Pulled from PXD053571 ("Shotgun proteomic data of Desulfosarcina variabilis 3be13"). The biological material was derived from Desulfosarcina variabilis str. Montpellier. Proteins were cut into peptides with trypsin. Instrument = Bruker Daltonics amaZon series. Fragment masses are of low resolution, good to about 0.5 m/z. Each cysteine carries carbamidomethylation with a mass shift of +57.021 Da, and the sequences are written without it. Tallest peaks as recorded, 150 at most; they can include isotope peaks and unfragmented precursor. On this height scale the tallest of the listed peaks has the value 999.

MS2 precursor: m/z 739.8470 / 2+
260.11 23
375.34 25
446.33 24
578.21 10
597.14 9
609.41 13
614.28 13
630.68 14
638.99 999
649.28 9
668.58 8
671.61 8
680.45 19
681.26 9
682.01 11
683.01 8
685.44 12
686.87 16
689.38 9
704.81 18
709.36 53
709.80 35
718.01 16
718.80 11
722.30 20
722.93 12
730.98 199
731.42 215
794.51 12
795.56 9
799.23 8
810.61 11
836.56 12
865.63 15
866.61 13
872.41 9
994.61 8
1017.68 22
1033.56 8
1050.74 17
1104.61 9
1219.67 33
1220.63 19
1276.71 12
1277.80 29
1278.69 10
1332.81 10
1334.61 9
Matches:
  TTPEGQANAYADLK | 99%
Modifications: none
Formula: C63H99N17O24
Calculated monoisotopic mass: 1477.7049 Da
Precursor mass error: -17.2 ppm
Explained intensity: 63%
Backbone bonds with an ion: 4 of 13
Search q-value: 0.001
Order taken from the database: P3-Y10, L13-K14
Matched peaks:
- y2, 260.11
- y3, 375.34
- y4, 446.33
- y12^2, 638.99
- parent-H2O^2, 730.98
- b12, 1219.67
- b12+i, 1220.63